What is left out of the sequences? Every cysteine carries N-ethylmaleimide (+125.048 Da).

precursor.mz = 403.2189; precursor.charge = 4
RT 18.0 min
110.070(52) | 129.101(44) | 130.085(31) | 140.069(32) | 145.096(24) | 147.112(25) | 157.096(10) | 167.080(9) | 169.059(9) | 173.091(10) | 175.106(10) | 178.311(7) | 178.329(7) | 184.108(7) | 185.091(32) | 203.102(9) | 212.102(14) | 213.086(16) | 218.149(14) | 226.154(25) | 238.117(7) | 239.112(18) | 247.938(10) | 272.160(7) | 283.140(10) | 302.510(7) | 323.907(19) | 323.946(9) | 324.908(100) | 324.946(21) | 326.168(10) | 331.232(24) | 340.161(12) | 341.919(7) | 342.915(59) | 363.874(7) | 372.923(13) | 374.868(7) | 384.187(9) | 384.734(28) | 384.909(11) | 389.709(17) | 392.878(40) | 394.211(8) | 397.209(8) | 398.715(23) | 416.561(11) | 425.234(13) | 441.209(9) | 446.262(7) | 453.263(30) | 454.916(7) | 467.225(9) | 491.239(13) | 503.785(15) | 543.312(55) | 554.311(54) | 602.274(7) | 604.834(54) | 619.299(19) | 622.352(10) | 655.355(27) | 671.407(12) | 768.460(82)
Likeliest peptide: QTATTTTHPKPDLAK
Confidence in the match: secure
Modifications: none
Formula: C69H116N20O24
Mass error: -0.4 ppm
Matched intensity: 62%
Backbone bonds with an ion: 12 of 14
Protein's organism: Rhodotorula toruloides
Observed mass: 1608.846 Da
Residues the ladder does not order: Q1-A3
Ions assigned: 110.070 is immonium H, 129.101 is y1-18, 130.085 is y1-17, 145.096 is int. TA-28, 147.112 is y1, 173.091 is int. TA, 175.106 is int. TT-28, 185.091 is int. TT-18, 203.102 is int. TT, 212.102 is b2-18, 213.086 is b2-17, 218.149 is y2, 226.154 is int. PK, 239.112 is int. TH, 272.160 is y5(2+), 283.140 is b3-18, 302.510 is y8(3+), 326.168 is int. PDL, 331.232 is y3, 340.161 is int. TTH, 384.187 is b4-18, 384.734 is y7(2+), 397.209 is int. PDLA, 398.715 is prec-18(4+), 441.209 is int. TTTH, 446.262 is y4, 453.263 is y8(2+), 503.785 is y9(2+), 543.312 is y5, 554.311 is y10(2+), 604.834 is y11(2+), 622.352 is int. PKPDLA, 655.355 is y12(2+), 671.407 is y6, 768.460 is y7

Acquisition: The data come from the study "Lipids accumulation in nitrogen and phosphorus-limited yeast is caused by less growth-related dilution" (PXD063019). The study covers Yarrowia lipolytica and Rhodotorula toruloides. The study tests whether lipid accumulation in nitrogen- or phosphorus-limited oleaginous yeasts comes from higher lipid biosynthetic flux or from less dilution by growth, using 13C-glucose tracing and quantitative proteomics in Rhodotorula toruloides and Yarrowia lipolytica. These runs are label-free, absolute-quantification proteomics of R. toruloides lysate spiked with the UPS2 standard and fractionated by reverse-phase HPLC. Experimental condition: strain: IFO0880; material: cells; method: label-free data-dependent acquisition, Orbitrap Fusion Lumos. Enzyme: trypsin. For these spectra the fragmentation method was HCD.